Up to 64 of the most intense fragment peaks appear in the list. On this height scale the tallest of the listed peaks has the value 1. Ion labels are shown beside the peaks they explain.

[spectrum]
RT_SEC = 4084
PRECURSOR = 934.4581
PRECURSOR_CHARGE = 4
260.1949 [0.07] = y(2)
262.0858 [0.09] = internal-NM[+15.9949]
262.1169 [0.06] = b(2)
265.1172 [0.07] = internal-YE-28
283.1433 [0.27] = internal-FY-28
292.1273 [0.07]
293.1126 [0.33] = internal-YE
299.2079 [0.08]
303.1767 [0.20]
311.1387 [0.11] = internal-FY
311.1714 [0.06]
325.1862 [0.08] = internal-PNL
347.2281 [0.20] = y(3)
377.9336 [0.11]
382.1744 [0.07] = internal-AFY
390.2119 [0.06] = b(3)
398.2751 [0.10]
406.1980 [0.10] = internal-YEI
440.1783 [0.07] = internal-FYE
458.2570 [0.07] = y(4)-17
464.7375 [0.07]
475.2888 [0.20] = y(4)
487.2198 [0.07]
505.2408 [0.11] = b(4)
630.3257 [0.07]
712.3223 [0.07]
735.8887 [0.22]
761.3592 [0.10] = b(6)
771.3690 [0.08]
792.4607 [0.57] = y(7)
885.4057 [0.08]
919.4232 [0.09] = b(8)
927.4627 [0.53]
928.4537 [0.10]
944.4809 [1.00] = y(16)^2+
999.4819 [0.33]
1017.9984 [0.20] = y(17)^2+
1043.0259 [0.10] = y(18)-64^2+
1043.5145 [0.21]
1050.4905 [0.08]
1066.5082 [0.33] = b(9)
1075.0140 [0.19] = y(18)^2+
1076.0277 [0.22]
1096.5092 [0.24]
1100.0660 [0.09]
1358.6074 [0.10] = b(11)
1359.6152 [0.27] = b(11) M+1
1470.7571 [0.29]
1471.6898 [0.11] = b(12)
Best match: FNKDQQSAFYEILNM[+15.9949]PNLNEEQRN[+0.9840]GFIQSLK selected as M+2
Match probability: 80%
Other contenders: none
Measured neutral mass: 3733.803 Da (M+2 peak)

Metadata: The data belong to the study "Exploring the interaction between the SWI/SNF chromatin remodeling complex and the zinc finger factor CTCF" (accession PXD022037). In terms of species, the sample is from Homo sapiens. Sample details: strain: WiT49; material: cell lysate immunoprecipitate; genotype: CTCF overexpression; treatment: anti-CTCF immunoprecipitation; lysate pretreatment: Benzonase. Enzymatic digestion was performed using trypsin. Fragmentation by HCD; spectra measured on Q Exactive HF.